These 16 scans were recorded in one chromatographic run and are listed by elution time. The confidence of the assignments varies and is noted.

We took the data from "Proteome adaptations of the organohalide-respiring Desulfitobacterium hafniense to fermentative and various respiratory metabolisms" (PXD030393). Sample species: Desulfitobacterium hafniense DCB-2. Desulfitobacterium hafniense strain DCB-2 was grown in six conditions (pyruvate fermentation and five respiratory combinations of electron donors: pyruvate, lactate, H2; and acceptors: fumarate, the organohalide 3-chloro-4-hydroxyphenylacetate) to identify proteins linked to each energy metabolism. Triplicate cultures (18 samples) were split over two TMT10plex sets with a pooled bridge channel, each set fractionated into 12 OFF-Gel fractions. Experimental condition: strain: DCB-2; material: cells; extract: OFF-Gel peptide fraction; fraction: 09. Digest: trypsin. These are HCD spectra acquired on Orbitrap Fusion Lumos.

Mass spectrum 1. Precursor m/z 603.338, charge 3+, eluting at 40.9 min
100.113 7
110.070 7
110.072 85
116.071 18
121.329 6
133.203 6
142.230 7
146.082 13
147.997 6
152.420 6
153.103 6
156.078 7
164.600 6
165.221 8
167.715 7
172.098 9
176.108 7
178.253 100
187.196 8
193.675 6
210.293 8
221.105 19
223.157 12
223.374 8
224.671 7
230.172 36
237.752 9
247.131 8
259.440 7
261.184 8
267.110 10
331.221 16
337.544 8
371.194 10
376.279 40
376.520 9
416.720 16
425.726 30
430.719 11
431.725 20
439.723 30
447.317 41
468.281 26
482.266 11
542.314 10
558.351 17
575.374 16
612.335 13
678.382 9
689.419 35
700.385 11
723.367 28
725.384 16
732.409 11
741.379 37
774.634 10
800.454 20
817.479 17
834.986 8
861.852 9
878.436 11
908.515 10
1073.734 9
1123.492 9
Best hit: [+229.1629]-TH[+15.9949]QEHLQNQAK[+229.1629] (0.30); alternatively [+229.1629]-THQEH[+15.9949]LQNQAK[+229.1629] (0.05)
Localization is not certain.
Peak identities (top candidate): y1 376.279, y2 447.317, y3 575.374, y4 689.419, y5 817.479, b1 331.221, b3 612.335, b4 741.379, b4^2 371.194, b5 878.436, b5^2 439.723, y3-NH3 558.351, y5-NH3 800.454, b4-H2O 723.367, b5-H2O^2 430.719, internal-EH 267.110, Imm-H 110.072, whole tag 230.172

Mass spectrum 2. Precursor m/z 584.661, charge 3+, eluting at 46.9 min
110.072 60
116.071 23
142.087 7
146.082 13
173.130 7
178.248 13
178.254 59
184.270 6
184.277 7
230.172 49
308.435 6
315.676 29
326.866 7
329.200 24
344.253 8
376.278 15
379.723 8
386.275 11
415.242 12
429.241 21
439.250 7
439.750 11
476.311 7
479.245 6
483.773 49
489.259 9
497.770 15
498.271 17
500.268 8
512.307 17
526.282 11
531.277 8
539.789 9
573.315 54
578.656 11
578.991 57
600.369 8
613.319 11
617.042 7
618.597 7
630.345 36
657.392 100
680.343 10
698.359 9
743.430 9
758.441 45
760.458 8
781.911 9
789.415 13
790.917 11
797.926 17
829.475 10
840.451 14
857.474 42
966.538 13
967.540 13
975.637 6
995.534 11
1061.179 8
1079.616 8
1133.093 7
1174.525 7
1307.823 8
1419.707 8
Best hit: [+229.1629]-REDLNHTGAH[+15.9949]K[+229.1629] (0.75)
Peak identities: y1 376.278, y3 600.369, y4 657.392, y4^2 329.200, y5 758.441, y5^2 379.723, b1 386.275, b3 630.345, b3^2 315.676, b4 743.430, b5 857.474, b5^2 429.241, b6^2 497.770, y2-NH3 512.307, y6-H2O^2 439.250, b3-NH3 613.319, b5-NH3 840.451, b6-NH3^2 489.259, b10-NH3^2 680.343, a5 829.475, prec-H2O^3 578.656, Imm-H 110.072, whole tag 230.172, b6^2 13C 498.271

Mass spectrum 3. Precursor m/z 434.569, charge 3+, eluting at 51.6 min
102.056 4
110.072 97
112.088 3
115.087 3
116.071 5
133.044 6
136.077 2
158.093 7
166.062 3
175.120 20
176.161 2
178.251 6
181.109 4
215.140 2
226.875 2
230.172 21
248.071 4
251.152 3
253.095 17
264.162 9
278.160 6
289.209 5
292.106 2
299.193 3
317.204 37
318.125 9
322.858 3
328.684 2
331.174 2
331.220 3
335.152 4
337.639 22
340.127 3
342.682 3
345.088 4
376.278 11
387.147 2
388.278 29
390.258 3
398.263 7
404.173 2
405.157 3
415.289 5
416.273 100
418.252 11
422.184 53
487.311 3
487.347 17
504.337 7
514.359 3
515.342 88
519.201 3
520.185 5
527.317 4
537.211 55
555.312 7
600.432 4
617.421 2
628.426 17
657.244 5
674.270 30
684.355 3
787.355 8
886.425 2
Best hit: [+229.1629]-SVVIHDSC[+57.0215]R (0.99)
Peak identities: y1 175.120, y2 335.152, y3 422.184, y4 537.211, y5 674.270, y5^2 337.639, y6 787.355, y7 886.425, b1 317.204, b2 416.273, b3 515.342, b4 628.426, y1-NH3 158.093, y2-NH3 318.125, y3-H2O 404.173, y3-NH3 405.157, y4-H2O 519.201, y4-NH3 520.185, y5-NH3 657.244, b2-H2O 398.263, a1 289.209, a2 388.278, a3 487.347, a4 600.432, internal-SC[+57.0215] 248.071, internal-IH 251.152, internal-HD 253.095, internal-HDS 340.127, Imm-H 110.072, Imm-R-NH3 112.088, Imm-C(cam) 133.044, whole tag 230.172

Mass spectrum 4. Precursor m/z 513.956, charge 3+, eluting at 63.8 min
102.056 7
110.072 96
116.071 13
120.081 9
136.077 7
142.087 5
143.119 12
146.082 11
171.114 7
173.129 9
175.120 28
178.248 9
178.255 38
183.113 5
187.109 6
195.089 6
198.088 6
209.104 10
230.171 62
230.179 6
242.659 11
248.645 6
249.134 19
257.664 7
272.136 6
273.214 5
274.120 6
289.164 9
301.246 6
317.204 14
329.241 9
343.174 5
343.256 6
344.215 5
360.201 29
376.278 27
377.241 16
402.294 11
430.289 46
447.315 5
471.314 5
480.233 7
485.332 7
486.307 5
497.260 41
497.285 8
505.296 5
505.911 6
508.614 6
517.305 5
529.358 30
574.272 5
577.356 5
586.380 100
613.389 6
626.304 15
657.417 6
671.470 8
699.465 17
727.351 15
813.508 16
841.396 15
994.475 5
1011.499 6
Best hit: [+229.1629]-SLVGLNTEHANR (0.99)
Peak identities: y1 175.120, y2 289.164, y3 360.201, y4 497.260, y4^2 249.134, y5 626.304, y6 727.351, y7 841.396, y9 1011.499, b1 317.204, b2 430.289, b3 529.358, b4 586.380, b5 699.465, b6 813.508, y2-NH3 272.136, y3-NH3 343.174, y4-NH3 480.233, y9-NH3 994.475, a2 402.294, a5 671.470, internal-GL-CO 143.119, internal-GL 171.114, internal-HA 209.104, Imm-E 102.056, Imm-H 110.072, whole tag 230.171

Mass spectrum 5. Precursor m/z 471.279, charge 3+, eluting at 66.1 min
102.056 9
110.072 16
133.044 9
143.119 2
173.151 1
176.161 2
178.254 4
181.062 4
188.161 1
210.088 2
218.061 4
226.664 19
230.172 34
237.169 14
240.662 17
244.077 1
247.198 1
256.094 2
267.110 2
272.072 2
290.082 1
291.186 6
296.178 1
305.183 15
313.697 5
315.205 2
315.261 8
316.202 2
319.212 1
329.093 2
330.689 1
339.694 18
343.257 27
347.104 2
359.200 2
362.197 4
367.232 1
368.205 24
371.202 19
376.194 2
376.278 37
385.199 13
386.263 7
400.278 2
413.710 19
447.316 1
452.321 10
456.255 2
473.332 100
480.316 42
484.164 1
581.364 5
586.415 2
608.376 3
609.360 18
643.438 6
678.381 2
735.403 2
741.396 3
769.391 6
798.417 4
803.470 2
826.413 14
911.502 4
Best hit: [+229.1629]-LHQ[+0.9840]C[+57.0215]GLPK[+229.1629] (0.99)
Peak identities: y1 376.278, y2 473.332, y2^2 237.169, y3 586.415, y4 643.438, y5 803.470, b1 343.257, b2 480.316, b2^2 240.662, b3 609.360, b3^2 305.183, b4 769.391, b4^2 385.199, b5 826.413, b5^2 413.710, b3-H2O^2 296.178, b4-H2O^2 376.194, a1 315.261, a2 452.321, a3 581.364, a4 741.396, a5 798.417, internal-C[+57.0215]G 218.061, internal-HQ[+0.9840] 267.110, internal-Q[+0.9840]C[+57.0215] 290.082, internal-Q[+0.9840]C[+57.0215]G 347.104, internal-HQ[+0.9840]C[+57.0215]G 484.164, Imm-H 110.072, Imm-C(cam) 133.044, whole tag 230.172

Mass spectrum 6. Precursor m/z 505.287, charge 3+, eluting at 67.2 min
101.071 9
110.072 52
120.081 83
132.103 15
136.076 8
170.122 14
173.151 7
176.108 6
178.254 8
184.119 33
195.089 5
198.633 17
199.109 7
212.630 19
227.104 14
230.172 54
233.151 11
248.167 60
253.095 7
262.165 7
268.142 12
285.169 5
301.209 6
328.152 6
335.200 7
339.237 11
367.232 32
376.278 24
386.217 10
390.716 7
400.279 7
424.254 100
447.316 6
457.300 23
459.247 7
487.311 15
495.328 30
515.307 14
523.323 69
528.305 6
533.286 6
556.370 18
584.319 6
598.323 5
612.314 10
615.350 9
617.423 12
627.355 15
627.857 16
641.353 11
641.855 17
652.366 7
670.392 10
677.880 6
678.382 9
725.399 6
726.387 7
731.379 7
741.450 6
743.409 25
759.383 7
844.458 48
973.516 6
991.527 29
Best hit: [+229.1629]-HGVFTQRPETL (0.99)
Peak identities: y1 132.103, y2 233.151, y4 459.247, y5 615.350, y6 743.409, y7 844.458, y8 991.527, b1 367.232, b1^2 184.119, b2 424.254, b2^2 212.630, b3 523.323, b3^2 262.165, b4 670.392, b7^2 528.305, b9^2 641.353, y5-NH3 598.323, y6-H2O 725.399, y6-NH3 726.387, y8-H2O 973.516, a1 339.237, a3 495.328, internal-PE-CO 199.109, internal-PE 227.104, internal-QR 285.169, internal-PET 328.152, internal-TQR 386.217, internal-FTQR 533.286, Imm-Q 101.071, Imm-H 110.072, Imm-F 120.081, whole tag 230.172, b9^2 13C 641.855

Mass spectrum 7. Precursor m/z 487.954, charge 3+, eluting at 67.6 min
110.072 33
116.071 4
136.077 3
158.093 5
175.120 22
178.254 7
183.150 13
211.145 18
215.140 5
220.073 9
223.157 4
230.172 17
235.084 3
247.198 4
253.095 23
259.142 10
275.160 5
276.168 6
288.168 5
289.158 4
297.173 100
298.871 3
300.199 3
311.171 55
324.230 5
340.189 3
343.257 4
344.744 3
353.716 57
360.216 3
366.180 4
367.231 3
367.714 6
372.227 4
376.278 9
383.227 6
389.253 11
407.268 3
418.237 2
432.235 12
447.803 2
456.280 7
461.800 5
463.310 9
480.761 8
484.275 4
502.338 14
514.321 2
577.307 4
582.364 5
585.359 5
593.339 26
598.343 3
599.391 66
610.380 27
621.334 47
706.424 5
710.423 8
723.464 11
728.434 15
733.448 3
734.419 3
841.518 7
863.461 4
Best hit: [+229.1629]-H[+15.9949]THIEPLITR (0.70)
Peak identities: y1 175.120, y2 276.168, y3 389.253, y4 502.338, y5 599.391, y5^2 300.199, y6 728.434, y7 841.518, b1 383.227, b2 484.275, b3 621.334, b3^2 311.171, b4 734.419, b4^2 367.714, b5 863.461, b5^2 432.235, b6^2 480.761, y1-NH3 158.093, y2-NH3 259.142, y3-NH3 372.227, y5-NH3 582.364, y6-H2O 710.423, a2 456.280, a3 593.339, a4 706.424, internal-PL-CO 183.150, internal-PL 211.145, internal-IT 215.140, internal-PLI 324.230, internal-IEP 340.189, Imm-H 110.072, whole tag 230.172

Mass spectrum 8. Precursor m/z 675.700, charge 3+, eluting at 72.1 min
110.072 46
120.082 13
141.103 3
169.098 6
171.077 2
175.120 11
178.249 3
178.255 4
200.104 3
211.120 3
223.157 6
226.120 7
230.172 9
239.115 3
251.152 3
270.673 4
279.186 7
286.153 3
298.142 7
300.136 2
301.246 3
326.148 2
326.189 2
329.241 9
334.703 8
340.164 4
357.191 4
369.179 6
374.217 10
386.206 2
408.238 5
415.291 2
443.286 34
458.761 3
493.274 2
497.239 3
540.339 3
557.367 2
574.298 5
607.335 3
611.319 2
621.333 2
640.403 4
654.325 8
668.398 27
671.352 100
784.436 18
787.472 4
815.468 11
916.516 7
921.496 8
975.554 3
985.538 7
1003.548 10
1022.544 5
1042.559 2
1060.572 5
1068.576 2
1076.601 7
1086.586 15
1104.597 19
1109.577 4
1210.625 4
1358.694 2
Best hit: [+229.1629]-VNPQFTSTHIPAEAQR (0.99)
Peak identities: y1 175.120, y3 374.217, y5 574.298, y6 671.352, y7 784.436, y8 921.496, y9 1022.544, y10 1109.577, y11 1210.625, b1 329.241, b2 443.286, b3 540.339, b4 668.398, b5 815.468, b6 916.516, b7 1003.548, b8 1104.597, b9^2 621.333, y2-NH3 286.153, y3-NH3 357.191, y6-NH3 654.325, b7-H2O 985.538, b8-H2O 1086.586, a1 301.246, a2 415.291, a4 640.403, a5 787.472, a7 975.554, a8 1076.601, internal-PA-CO 141.103, internal-PA 169.098, internal-AQ 200.104, internal-TH-CO 211.120, internal-HI-CO 223.157, internal-PQ 226.120, internal-TH 239.115, internal-HI 251.152, internal-PAE 298.142, internal-STH 326.148, internal-NPQ 340.164, internal-PAEA 369.179, internal-PAEAQ 497.239, Imm-H 110.072, Imm-F 120.082, whole tag 230.172

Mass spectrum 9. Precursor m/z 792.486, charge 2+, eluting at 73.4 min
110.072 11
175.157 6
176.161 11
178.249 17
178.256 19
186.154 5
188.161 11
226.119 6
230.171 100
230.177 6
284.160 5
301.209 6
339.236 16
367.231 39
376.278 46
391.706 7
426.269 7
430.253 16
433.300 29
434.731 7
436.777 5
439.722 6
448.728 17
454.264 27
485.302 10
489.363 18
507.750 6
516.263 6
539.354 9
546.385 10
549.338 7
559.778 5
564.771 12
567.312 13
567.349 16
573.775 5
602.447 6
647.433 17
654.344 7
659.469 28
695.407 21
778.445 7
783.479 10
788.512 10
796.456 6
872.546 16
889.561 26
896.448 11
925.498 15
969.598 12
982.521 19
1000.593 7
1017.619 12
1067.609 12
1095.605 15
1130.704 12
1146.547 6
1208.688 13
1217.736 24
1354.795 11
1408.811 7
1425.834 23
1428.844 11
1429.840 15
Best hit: [+229.1629]-HSLQTEGLLK[+229.1629] (0.99)
Peak identities: y1 376.278, y2 489.363, y3 602.447, y4 659.469, y5 788.512, y6 889.561, y7 1017.619, y8 1130.704, y9 1217.736, b1 367.231, b2 454.264, b3 567.349, b4 695.407, b5 796.456, b6 925.498, b7 982.521, b8 1095.605, b9 1208.688, y7-NH3 1000.593, b3-H2O 549.338, b5-H2O 778.445, a1 339.236, a2 426.269, a3 539.354, a8 1067.609, prec-H2O^2 783.479, Imm-H 110.072, whole tag 230.171

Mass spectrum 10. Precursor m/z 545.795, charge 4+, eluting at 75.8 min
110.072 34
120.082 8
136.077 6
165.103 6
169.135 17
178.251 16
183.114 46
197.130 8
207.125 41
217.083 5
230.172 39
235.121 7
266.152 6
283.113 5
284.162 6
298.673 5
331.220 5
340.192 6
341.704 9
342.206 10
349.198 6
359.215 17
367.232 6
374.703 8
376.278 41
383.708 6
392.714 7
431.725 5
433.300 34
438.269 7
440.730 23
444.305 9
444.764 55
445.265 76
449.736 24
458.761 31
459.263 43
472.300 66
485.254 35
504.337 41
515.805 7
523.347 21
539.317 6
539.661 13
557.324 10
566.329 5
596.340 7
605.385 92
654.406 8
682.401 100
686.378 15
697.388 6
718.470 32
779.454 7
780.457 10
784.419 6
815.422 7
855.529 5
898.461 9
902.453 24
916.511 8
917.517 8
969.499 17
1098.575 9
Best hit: [+229.1629]-HATGTSNAIPVSEM[+31.9898]FK[+229.1629] (0.90)
Peak identities: y1 376.278, y2 523.347, y3 686.378, y4 815.422, y5 902.453, y7 1098.575, b1 367.232, b2 438.269, b3 539.317, b4 596.340, b4^2 298.673, b5 697.388, b5^2 349.198, b6 784.419, b6^2 392.714, b7 898.461, b7^2 449.736, b8 969.499, b8^2 485.254, b5-H2O^2 340.192, b6-H2O^2 383.708, b7-H2O^2 440.730, internal-PVS-H2O 266.152, internal-PVS 284.162, Imm-H 110.072, Imm-F 120.082, whole tag 230.172

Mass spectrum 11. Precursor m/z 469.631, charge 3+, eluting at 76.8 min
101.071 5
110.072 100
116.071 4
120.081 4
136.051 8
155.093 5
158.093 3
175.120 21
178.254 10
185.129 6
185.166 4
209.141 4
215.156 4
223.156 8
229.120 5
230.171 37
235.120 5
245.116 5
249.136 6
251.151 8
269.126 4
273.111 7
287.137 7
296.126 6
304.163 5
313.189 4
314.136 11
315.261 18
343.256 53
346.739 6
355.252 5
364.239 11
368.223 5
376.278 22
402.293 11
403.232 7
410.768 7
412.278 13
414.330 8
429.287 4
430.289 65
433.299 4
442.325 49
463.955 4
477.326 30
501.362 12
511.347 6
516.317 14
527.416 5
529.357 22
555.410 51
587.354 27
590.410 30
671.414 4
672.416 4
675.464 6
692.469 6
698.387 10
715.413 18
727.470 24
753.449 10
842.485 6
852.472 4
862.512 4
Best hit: [+229.1629]-LVLHQALVER (0.99)
Peak identities: y1 175.120, y2 304.163, y3 403.232, y4 516.317, y5 587.354, y6 715.413, y7 852.472, b1 343.256, b2 442.325, b3 555.410, b4 692.469, b4^2 346.739, b5^2 410.768, y1-NH3 158.093, y2-NH3 287.137, y6-NH3 698.387, a1 315.261, a2 414.330, a3 527.416, prec-NH3^3 463.955, internal-AL 185.129, internal-LH-CO 223.156, internal-VE 229.120, internal-LH 251.151, internal-QAL 313.189, Imm-Q 101.071, Imm-H 110.072, whole tag 230.171

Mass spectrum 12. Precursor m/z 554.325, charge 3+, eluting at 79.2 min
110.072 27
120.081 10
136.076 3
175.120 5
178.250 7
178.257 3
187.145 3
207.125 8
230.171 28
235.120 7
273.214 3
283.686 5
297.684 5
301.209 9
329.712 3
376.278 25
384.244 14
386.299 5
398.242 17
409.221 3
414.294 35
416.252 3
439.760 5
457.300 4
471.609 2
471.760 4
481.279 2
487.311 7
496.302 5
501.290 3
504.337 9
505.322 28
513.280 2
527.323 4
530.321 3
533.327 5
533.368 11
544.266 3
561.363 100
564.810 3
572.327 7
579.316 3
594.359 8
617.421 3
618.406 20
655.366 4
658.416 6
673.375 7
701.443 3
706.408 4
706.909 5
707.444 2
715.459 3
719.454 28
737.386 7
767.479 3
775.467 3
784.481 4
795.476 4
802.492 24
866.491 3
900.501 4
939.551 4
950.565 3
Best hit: [+229.1629]-ALFPHM[+15.9949]TIEK[+229.1629] (0.99)
Peak identities: y1 376.278, y2 505.322, y3 618.406, y4 719.454, y5 866.491, b1 301.209, b2 414.294, b3 561.363, b4 658.416, b5 795.476, b5^2 398.242, b6^2 471.760, y2-H2O 487.311, y4-H2O 701.443, y5-CH4SO 802.492, y6-CH4SO 939.551, b7-H2O^2 513.280, a1 273.214, a2 386.299, a3 533.368, a5 767.479, internal-PH-CO 207.125, internal-PH 235.120, Imm-H 110.072, Imm-F 120.081, whole tag 230.171

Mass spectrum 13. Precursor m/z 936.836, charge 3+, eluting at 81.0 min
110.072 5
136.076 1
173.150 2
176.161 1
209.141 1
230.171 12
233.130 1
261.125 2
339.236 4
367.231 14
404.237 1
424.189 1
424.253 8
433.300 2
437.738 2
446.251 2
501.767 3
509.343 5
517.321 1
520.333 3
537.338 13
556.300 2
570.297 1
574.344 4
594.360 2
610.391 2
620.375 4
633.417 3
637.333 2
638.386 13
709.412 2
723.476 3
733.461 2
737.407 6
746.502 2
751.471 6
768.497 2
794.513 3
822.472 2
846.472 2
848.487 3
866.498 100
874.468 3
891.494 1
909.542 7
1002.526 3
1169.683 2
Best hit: [+229.1629]-SSIGYHQHVGNTEPYYILSGK[+229.1629] (0.99)
Peak identities: y2 433.300, y3 520.333, y4 633.417, y5 746.502, y8 1169.683, b2 404.237, b3 517.321, b4 574.344, b5 737.407, b6 874.468, b6^2 437.738, b7 1002.526, b7^2 501.767, b8^2 570.297, a5 709.412, a6 846.472, Imm-H 110.072, Imm-Y 136.076, whole tag 230.171

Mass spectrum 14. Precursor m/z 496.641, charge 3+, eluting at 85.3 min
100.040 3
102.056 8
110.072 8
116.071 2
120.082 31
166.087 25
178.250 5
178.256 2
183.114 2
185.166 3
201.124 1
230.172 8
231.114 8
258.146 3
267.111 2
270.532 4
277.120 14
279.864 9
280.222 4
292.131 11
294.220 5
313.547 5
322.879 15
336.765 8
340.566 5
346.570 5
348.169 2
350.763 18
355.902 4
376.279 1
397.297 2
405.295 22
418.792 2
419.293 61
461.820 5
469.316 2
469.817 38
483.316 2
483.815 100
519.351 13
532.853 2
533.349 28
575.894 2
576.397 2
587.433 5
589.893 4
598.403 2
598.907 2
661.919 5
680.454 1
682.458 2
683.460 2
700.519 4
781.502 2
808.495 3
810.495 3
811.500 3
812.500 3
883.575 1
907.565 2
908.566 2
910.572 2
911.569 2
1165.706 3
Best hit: [+229.1629]-K[+229.1629]IHQYSPR via the M+1 peak (0.55)
Peak identities: b1 587.433, b1^2 294.220, b2 700.519, b2^2 350.763, b3^2 419.293, Imm-H 110.072, whole tag 230.172

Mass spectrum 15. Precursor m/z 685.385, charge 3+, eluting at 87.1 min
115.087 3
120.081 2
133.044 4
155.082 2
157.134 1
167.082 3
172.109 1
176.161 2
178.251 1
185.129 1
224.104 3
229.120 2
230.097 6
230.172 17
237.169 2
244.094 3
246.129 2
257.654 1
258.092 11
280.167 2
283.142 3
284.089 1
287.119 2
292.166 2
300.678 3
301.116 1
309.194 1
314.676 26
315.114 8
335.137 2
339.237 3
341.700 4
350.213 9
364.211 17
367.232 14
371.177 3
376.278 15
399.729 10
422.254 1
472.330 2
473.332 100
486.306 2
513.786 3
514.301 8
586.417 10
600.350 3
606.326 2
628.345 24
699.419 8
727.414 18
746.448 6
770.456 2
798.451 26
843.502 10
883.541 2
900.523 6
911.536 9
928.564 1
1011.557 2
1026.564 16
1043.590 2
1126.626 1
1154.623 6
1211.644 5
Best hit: [+229.1629]-HFNVALDQGPC[+57.0215]LPK[+229.1629] (0.99)
Peak identities: y1 376.278, y2 473.332, y2^2 237.169, y3 586.417, y4 746.448, y5 843.502, y5^2 422.254, y6 900.523, b1 367.232, b2 514.301, b2^2 257.654, b3 628.345, b3^2 314.676, b4 727.414, b4^2 364.211, b5 798.451, b5^2 399.729, b6 911.536, b7 1026.564, b7^2 513.786, b8 1154.623, b9 1211.644, b9^2 606.326, y7-NH3 1011.557, a1 339.237, a2 486.306, a3 600.350, a4 699.419, a5 770.456, a6 883.541, a8 1126.626, internal-GP 155.082, internal-AL-CO 157.134, internal-AL 185.129, internal-LD 229.120, internal-PC[+57.0215]-CO 230.097, internal-DQ 244.094, internal-PC[+57.0215] 258.092, internal-QGP 283.142, internal-DQG 301.116, internal-GPC[+57.0215] 315.114, internal-PC[+57.0215]L 371.177, Imm-F 120.081, Imm-C(cam) 133.044, whole tag 230.172

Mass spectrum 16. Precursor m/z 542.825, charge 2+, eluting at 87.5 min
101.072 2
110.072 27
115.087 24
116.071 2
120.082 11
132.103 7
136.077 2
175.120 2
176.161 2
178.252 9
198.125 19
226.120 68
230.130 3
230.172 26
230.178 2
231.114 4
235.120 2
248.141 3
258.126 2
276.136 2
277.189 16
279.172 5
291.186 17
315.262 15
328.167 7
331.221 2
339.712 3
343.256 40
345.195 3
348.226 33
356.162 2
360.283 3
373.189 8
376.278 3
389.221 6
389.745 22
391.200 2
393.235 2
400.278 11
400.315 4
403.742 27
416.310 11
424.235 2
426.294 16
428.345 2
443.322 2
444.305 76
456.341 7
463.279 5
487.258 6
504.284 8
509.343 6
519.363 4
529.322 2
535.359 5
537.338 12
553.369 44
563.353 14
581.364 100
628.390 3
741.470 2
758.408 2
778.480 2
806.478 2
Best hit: [+229.1629]-LTHPQFL (0.98)
Peak identities: y1 132.103, y2 279.172, y4 504.284, b1 343.256, b2 444.305, b3 581.364, b4^2 339.712, b5 806.478, b5^2 403.742, y3-H2O 389.221, y4-NH3 487.258, b2-H2O 426.294, b3-H2O 563.353, a1 315.262, a2 416.310, a3 553.369, a5 778.480, internal-PQ-CO 198.125, internal-PQ 226.120, internal-HP 235.120, internal-QF-CO 248.141, internal-QF 276.136, internal-PQF 373.189, Imm-Q 101.072, Imm-H 110.072, Imm-F 120.082, whole tag 230.172